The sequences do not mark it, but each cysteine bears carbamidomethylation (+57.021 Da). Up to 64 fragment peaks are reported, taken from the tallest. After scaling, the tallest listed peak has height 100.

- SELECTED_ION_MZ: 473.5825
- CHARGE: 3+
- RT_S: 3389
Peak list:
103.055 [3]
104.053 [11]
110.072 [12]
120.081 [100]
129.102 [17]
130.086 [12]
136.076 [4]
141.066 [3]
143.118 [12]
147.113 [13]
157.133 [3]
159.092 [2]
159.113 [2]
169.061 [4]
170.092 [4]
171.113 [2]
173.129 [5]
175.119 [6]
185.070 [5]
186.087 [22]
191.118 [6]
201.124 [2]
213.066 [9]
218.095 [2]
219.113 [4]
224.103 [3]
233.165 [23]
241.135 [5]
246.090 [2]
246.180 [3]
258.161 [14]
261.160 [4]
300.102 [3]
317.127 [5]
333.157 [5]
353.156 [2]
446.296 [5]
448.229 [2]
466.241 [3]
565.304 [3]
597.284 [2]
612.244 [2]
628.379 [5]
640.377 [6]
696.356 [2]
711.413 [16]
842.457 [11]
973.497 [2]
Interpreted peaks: y1 +K = 147.113, y2 +V = 246.180, y4 +SL = 446.296, y6 +GH = 640.377, y7 +A = 711.413, y8 +M = 842.457, y9 +M = 973.497, b2 +LF = 261.160, y1-H2O = 129.102, y1-NH3 = 130.086, a2 = 233.165, internal-SL-CO = 173.129, internal-AN = 186.087, internal-FA-CO = 191.118, internal-SL = 201.124, internal-NM-CO = 218.095, internal-FA = 219.113, internal-NM = 246.090, internal-ANM = 317.127, internal-FAN = 333.157, internal-AGHS = 353.156, immonium M = 104.053, immonium H = 110.072, immonium F = 120.081
Possible identities: {"LFANMMAGHSLVK": "99%"}
Calculated monoisotopic mass: 1417.7210 Da; Explained intensity: 74%; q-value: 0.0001; Measured neutral mass: 1417.726 Da; Order not shown by the fragments: L1-F2, A3-N4, G8-H9, S10-L11

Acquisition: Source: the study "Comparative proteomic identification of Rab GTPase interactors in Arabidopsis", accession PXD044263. The sample was prepared from Arabidopsis thaliana. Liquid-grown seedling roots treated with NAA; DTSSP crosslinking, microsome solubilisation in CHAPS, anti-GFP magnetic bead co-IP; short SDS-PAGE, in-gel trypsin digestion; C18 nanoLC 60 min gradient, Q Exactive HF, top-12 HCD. Sample conditions: strain: Col-0; material: roots; treatment: naphthyl acetic acid; dose: 5 µM; time: 3 days after treatment (17 days growth); medium: 0.3x Murashige and Skoog, 1% sucrose, liquid; extract: anti-GFP co-immunoprecipitation of crosslinked microsomes. enzyme=trypsin.